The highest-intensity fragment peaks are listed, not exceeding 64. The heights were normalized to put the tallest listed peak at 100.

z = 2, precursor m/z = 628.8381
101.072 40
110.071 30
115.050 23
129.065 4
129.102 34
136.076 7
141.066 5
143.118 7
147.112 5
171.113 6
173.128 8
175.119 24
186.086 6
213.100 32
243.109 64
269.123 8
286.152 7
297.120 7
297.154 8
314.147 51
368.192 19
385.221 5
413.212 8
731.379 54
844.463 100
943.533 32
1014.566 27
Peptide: GGQAVITNQNVR [almost certain]
PTMs: none; Precursor error: -1.3 ppm; Bond coverage: 6 of 11; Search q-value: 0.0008; Taxon: Dreissena polymorpha; Residues whose order the peaks leave open: T7-V11
What each peak is:
101.072 40 immonium Q
110.071 30 ?
115.050 23 b2
129.065 4 ?
129.102 34 ?
136.076 7 ?
141.066 5 ?
143.118 7 int AV-CO
147.112 5 ?
171.113 6 int AV
173.128 8 ?
175.119 24 y1
186.086 6 int GQ
213.100 32 ?
243.109 64 b3
269.123 8 ?
286.152 7 a4
297.120 7 b4-NH3
297.154 8 ?
314.147 51 b4
368.192 19 ?
385.221 5 a5
413.212 8 b5
731.379 54 y6
844.463 100 y7
943.533 32 y8
1014.566 27 y9

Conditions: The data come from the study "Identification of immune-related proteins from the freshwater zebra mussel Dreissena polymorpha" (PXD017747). Species: Dreissena polymorpha. Digestion enzyme: trypsin. These spectra were measured on Q Exactive HF.